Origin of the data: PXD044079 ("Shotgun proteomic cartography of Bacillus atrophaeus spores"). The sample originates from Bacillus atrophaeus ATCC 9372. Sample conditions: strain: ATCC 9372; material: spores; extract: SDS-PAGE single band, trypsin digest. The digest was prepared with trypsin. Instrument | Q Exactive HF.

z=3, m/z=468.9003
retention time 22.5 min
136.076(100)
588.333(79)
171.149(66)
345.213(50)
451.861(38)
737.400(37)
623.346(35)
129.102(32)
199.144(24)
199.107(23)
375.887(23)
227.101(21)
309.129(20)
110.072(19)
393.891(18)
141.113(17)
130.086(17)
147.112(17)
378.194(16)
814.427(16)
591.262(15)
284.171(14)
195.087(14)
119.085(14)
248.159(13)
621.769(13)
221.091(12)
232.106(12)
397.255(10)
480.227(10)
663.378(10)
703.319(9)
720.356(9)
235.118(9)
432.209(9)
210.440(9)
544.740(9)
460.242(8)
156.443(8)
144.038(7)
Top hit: GHNPGQPEPLSGSK, almost certain
Modifications: none | Theoretical neutral mass: 1403.6793 Da | Precursor error: -0.2 ppm | Explained intensity: 29% | From protein: Small, acid-soluble spore protein P (sspP, A0ABM5LX24) | Protein's organism: Bacillus atrophaeus | Measured neutral mass: 1403.679 Da
Fragment ions: 588.333 -> y6+, 129.102 -> y1-H2O+, 309.129 -> b3+, 110.072 -> Imm-H, 130.086 -> y1-NH3+, 147.112 -> y1+, 378.194 -> y4+, 814.427 -> y8+, 591.262 -> b6+, 195.087 -> b2+, 232.106 -> b5++